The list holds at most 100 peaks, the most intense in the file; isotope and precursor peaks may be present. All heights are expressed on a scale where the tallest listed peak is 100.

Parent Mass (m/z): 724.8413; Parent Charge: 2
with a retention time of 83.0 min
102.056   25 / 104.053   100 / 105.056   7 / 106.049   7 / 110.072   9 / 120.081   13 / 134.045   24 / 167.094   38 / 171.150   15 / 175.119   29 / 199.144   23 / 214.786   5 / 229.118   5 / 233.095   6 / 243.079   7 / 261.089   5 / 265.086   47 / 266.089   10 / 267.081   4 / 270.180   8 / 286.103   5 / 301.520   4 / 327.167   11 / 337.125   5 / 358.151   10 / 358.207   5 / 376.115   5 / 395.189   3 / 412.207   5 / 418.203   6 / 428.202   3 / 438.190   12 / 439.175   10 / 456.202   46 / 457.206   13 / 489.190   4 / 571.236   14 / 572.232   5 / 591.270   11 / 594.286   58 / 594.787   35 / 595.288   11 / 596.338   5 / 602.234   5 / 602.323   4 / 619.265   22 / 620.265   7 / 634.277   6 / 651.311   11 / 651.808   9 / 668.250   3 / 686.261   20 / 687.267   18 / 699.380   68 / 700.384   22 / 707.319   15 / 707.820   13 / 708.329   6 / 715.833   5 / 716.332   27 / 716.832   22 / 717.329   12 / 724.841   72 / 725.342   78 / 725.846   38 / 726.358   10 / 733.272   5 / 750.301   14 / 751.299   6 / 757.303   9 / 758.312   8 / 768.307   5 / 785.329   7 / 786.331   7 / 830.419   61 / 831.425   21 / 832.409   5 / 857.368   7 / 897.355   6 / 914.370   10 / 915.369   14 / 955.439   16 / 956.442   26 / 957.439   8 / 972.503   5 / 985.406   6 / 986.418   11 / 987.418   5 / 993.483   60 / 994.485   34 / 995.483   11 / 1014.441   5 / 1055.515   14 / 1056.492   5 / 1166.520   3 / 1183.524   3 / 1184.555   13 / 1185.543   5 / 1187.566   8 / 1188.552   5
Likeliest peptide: FNH[Carbamidomethyl]YMPAIAGDR (confidence 0.90)
Formula: C64H93N19O18S
Monoisotopic mass: 1447.6667 Da
Error: +1.0 ppm
Matched intensity: 63%
Taxon: Gallus gallus
Observed mass: 1447.668 Da
Order not fixed by the main ion series: A7-I8, A9-D11
Explained peaks:
M immonium 104.053
M immonium M+1 105.056
H immonium 110.072
F immonium 120.081
y1+ 175.119
internal H[Carbamidomethyl]Y 358.151
y4+ 418.203
a3+ 428.202
b3-H2O+ 438.190
b3-NH3+ 439.175
b3+ 456.202
b3+ M+1 457.206
internal H[Carbamidomethyl]YM 489.190
a4+ 591.270
y10++ 594.286
y10++ M+1 594.787
y10++ M+2 595.288
b4-NH3+ 602.234
y6+ 602.323
b4+ 619.265
b4+ M+1 620.265
y11++ 651.311
y11++ M+1 651.808
y7+ 699.380
y7+ M+1 700.384
precursor-H2O++ 715.833
precursor-NH3++ 716.332
precursor-NH3++ M+1 716.832
precursor-NH3++ M+2 717.329
precursor++ 724.841
precursor++ M+1 725.342
precursor++ M+2 725.846
b5-NH3+ 733.272
b5+ 750.301
b5+ M+1 751.299
y8+ 830.419
y8+ M+1 831.425
y9+ 993.483
y9+ M+1 994.485
y9+ M+2 995.483
b8-NH3+ 1014.441
y10+ 1187.566

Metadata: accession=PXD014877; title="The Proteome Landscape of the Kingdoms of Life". Automated in-StageTip (PreOmics iST) lysis, reduction and alkylation at 95 °C, trypsin/LysC digestion; eukaryotic peptides fractionated into 8 high-pH reversed-phase fractions; nanoLC on uPAC micropillar columns, label-free DDA on Q Exactive HF-X. The digesting enzyme was trypsin. These are HCD spectra.